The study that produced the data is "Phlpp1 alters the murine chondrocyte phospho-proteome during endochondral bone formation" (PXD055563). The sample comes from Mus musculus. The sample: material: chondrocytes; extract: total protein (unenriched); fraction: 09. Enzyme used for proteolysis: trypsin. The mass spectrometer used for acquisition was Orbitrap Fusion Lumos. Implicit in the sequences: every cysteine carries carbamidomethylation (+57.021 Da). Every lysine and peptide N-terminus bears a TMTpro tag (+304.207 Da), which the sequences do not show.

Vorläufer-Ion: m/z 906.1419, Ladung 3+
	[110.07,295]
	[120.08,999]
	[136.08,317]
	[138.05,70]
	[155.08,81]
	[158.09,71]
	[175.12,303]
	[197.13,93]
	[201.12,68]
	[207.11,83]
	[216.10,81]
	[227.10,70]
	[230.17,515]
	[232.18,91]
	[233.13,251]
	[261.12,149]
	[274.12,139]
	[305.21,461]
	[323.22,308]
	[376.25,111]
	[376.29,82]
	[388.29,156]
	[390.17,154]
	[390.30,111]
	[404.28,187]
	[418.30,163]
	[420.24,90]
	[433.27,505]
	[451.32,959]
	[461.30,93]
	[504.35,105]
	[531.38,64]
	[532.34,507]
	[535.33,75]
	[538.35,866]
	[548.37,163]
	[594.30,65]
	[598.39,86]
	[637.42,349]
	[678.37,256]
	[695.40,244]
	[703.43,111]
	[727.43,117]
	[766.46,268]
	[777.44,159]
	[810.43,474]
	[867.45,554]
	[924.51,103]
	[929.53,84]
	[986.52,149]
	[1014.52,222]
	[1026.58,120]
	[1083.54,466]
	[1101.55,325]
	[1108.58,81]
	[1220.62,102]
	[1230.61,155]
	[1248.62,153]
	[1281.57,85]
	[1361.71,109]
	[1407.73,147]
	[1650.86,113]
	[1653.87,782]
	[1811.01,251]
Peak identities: 120.08 (Imm-F) | 136.08 (Imm-Y) | 155.08 (int(GP)) | 216.10 (int(NT)) | 233.13 (int(PY-CO)) | 261.12 (int(PY)) | 305.21 (cleaved tag) | 390.17 (int(PYE)) | 433.27 (b1) | 451.32 (y1) | 504.35 (a2) | 532.34 (b2) | 538.35 (y2) | 637.42 (y3) | 695.40 (b3) | 766.46 (y4) | 810.43 (b4) | 867.45 (b5) | 929.53 (y5) | 986.52 (a6) | 1014.52 (b6) | 1026.58 (y6) | 1083.54 (b7-H2O) | 1101.55 (b7) | 1220.62 (a8) | 1230.61 (b8-H2O) | 1248.62 (b8) | 1361.71 (b9)
Suggested sequence: QVYDGFSFIGNTGPYEVSK [secure]
Modified residues: only the fixed ones
Calculated monoisotopic mass: 2715.4041 Da
Precursor mass error: -0.1 ppm
Cleavages seen: 15 of 18
Organism: Mus musculus
Measured neutral mass: 2715.404 Da
Order not shown by the fragments: G10-G13